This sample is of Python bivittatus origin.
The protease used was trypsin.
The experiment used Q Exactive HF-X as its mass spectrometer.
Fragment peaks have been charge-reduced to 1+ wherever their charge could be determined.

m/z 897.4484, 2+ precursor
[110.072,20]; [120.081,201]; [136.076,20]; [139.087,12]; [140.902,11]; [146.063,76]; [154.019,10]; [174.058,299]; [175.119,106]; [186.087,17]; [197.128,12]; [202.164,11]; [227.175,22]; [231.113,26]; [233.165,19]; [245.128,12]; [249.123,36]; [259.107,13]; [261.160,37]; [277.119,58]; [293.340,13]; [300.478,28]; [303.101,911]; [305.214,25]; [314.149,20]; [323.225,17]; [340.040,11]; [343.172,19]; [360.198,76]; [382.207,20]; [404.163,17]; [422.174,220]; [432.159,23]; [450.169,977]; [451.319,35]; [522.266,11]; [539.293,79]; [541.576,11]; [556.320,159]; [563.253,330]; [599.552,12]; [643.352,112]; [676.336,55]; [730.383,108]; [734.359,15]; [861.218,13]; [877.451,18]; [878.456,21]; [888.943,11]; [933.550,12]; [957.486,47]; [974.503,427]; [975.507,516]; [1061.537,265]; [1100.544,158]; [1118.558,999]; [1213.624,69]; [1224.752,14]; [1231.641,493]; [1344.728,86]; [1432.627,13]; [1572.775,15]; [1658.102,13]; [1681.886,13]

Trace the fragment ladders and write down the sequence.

From precursor m/z 897.4484 and charge 2+, the neutral mass comes to 1792.882 Da.

y ions in order from the C-terminus, measured from water plus a proton (19.018):
y1 175.119: +156.101 = R
y3 360.198: +185.079 = a gap that could be A + N, or G + Q
y5 556.320: +196.122 = a gap that could be P + V
y6 643.352: +87.032 = S
y7 730.383: +87.031 = S
y8 877.451: +147.068 = F
y9 974.503: +97.052 = P
y10 1061.537: +87.034 = S
y11 1118.558: +57.021 = G
y12 1231.641: +113.083 = L/I
y13 1344.728: +113.087 = L/I
From: last y ion; to: whole peptide (MH+); difference: 449.16 = residues not identified by this step

b ladder from the N-terminus, baseline proton = 1.007:
b1 174.058: +173.051 = M with the terminal +42.01
b2 303.101: +129.043 = E
b3 450.169: +147.068 = F
b4 563.253: +113.084 = L/I
b5 676.336: +113.083 = L/I

Partial sequence: (ac)-MEFLLGSPFSS[196.122 Da][185.079 Da]R. Leu and Ile weigh the same, so both are written L.

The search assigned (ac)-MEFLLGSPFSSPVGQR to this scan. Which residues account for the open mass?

Gap 196.122 -> PV (196.121)
Gap 185.079 -> GQ (185.080)
Total: 1792.882 Da calculated, 1792.882 Da from the precursor.

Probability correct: 99%
Ion assignments:
| m/z | ion |
|---|---|
| 120.081 | immonium F |
| 146.063 | a(1) |
| 174.058 | b(1) |
| 175.119 | y(1) |
| 186.087 | internal GQ |
| 197.128 | internal PV |
| 227.175 | internal LL |
| 233.165 | internal FL-CO |
| 245.128 | internal PF |
| 249.123 | internal EF-CO |
| 259.107 | internal EF-H2O |
| 261.160 | internal FL |
| 277.119 | internal EF |
| 303.101 | b(2) |
| 343.172 | y(3)-NH3 |
| 360.198 | y(3) |
| 382.207 | internal PVGQ |
| 422.174 | a(3) |
| 432.159 | b(3)-H2O |
| 450.169 | b(3) |
| 522.266 | y(10)-H2O(2+) |
| 539.293 | y(5)-NH3 |
| 556.320 | y(5) |
| 563.253 | b(4) |
| 643.352 | y(6) |
| 676.336 | b(5) |
| 730.383 | y(7) |
| 877.451 | y(8) |
| 957.486 | y(9)-NH3 |
| 974.503 | y(9) |
| 975.507 | y(9) M+1 |
| 1061.537 | y(10) |
| 1100.544 | y(11)-H2O |
| 1118.558 | y(11) |
| 1213.624 | y(12)-H2O |
| 1231.641 | y(12) |
| 1344.728 | y(13) |